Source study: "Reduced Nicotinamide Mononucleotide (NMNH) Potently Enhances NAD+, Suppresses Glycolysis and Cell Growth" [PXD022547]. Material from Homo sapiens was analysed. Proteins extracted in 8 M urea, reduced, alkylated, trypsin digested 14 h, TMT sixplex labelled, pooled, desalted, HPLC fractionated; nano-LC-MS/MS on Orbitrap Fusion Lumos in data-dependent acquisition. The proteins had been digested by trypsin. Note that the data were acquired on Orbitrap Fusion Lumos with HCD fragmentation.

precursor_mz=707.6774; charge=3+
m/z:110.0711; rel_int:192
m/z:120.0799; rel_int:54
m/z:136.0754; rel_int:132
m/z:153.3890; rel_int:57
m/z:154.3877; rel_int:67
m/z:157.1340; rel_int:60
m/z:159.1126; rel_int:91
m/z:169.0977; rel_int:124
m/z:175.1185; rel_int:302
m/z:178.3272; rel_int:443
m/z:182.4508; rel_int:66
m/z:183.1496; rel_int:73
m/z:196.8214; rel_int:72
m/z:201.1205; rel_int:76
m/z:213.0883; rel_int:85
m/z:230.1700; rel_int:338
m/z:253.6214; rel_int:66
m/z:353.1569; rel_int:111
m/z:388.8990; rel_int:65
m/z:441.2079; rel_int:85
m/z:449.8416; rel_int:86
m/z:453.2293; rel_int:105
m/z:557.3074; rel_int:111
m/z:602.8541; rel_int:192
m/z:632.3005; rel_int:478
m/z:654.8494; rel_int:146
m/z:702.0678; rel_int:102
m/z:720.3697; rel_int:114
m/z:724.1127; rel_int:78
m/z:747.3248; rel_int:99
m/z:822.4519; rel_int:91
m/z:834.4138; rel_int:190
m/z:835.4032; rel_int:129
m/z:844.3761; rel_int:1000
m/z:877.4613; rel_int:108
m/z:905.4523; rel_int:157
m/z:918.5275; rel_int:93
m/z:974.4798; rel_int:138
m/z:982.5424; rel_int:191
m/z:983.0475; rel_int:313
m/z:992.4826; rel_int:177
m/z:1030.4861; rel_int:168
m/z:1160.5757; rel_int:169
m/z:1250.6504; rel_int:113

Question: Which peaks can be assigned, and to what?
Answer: 175.1185: y1; 632.3005: y6; 747.3248: y7; 844.3761: y8; 1030.4861: y10; 557.3074: b5; 720.3697: b6; 834.4138: b7; 905.4523: b8; 453.2293: b8^2; 992.4826: b9; 441.2079: y4-NH3; 974.4798: b9-H2O; 1160.5757: b11-H2O; 157.1340: a2; 877.4613: a8; 213.0883: int. PD; 136.0754: Imm-Y

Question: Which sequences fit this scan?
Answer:
  ALRTDYNASVSVPDSSGPER: almost certain, 99%

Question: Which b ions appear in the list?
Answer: b5, b6, b7, b8 and b9.